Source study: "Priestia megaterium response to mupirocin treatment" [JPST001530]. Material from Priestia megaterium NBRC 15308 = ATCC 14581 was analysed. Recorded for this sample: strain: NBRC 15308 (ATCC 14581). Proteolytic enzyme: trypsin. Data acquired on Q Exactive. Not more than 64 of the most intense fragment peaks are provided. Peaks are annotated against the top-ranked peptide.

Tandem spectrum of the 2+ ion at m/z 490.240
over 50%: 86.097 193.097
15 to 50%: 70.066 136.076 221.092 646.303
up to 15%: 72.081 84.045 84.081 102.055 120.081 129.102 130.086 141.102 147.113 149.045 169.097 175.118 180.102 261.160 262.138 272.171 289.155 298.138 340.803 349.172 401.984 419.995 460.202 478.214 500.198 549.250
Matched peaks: 70.066 (immonium P) | 84.045 (immonium E-H2O) | 84.081 (immonium K-NH3) | 86.097 (immonium L/I) | 102.055 (immonium E) | 129.102 (y1-H2O) | 130.086 (y1-NH3) | 136.076 (immonium Y) | 141.102 (internal PA-CO) | 147.113 (y1) | 169.097 (internal PA) | 193.097 (a2) | 221.092 (b2) | 262.138 (y2) | 298.138 (internal PAE) | 349.172 (y3) | 460.202 (y4-H2O) | 478.214 (y4) | 500.198 (internal PAESD) | 549.250 (y5) | 646.303 (y6)
Ranked matches:
1. GYLPAESDK | 99%
Calculated mass: 978.4658 Da; Cleavages seen: 7 of 8; From protein: 1-deoxy-D-xylulose-5-phosphate synthase (dxs, A0A0B6AK26); Residues: 283-291; Observed mass: 978.465 Da; Stretches of unproven order: G1-Y2